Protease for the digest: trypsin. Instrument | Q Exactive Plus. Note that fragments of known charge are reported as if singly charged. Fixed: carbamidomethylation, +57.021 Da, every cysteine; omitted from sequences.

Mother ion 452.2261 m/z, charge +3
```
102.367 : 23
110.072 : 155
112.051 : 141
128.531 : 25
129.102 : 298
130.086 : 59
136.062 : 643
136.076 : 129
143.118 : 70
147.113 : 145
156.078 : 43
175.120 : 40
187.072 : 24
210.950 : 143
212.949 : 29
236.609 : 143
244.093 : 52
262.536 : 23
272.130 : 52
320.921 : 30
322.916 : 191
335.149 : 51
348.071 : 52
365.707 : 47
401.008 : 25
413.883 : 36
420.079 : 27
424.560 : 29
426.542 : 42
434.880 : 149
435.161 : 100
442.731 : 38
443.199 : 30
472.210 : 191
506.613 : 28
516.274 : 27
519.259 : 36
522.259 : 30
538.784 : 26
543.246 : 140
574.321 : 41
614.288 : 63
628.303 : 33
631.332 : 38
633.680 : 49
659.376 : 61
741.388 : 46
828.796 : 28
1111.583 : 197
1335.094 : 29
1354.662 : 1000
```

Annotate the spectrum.
110.07 → imm(H)
175.12 → y1+
236.61 → y3++
244.09 → b2+
272.13 → y4++
335.15 → y2+
413.88 → y10+++
472.21 → y3+
543.25 → y4+
614.29 → y5+
628.30 → b5+
741.39 → b6+
1111.58 → y9+
1354.66 → prec+

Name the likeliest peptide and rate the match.
DQVRELAAHCR (prob. 99%)